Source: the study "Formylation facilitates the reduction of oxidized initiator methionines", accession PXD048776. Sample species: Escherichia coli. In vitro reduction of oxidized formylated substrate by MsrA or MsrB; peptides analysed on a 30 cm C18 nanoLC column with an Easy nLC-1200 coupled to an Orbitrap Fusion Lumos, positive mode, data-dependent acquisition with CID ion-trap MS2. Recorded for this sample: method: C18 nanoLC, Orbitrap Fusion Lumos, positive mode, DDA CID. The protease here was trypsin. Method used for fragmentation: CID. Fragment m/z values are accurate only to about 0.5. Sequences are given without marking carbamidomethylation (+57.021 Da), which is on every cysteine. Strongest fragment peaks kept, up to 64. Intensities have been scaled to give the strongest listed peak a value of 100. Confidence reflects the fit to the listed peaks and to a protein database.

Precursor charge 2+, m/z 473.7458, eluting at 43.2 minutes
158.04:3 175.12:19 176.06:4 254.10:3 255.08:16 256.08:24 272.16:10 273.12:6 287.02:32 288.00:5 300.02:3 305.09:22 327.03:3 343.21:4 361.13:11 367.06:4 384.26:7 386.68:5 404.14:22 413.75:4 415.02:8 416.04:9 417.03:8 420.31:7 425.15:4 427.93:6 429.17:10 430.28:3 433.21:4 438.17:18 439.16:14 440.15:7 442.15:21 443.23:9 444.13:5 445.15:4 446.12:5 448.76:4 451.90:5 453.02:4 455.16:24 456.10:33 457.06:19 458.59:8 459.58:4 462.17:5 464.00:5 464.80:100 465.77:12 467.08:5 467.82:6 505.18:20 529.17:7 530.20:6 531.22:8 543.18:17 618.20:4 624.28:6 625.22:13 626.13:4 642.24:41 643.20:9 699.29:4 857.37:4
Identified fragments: 464.80 (precursor-H2O 2+), 642.24 (b6), 287.02 (y4-H2O), 404.14 (y5), 305.09 (y4), 442.15 (b4), 505.18 (y6), 543.18 (b5), 625.22 (b6-NH3), 643.20 (b6 isotope), 624.28 (b6-H2O), 425.15 (b4-NH3), 618.20 (y7), 699.29 (b7), 857.37 (b9), 626.13 (b6-NH3 isotope)
Interpretation: VDNLTVGGTA
Reliability: 99%
Modified residues: none; Molecular formula: C39H67N11O16; Calculated mass: 945.4767 Da; Bond coverage: 6 of 9; Protein match: Metalloprotease TldD (tldD, P0AGG8); Position in protein: 472-481; Observed mass: 945.477 Da; Order not shown by the fragments: V1-N3, G8-T9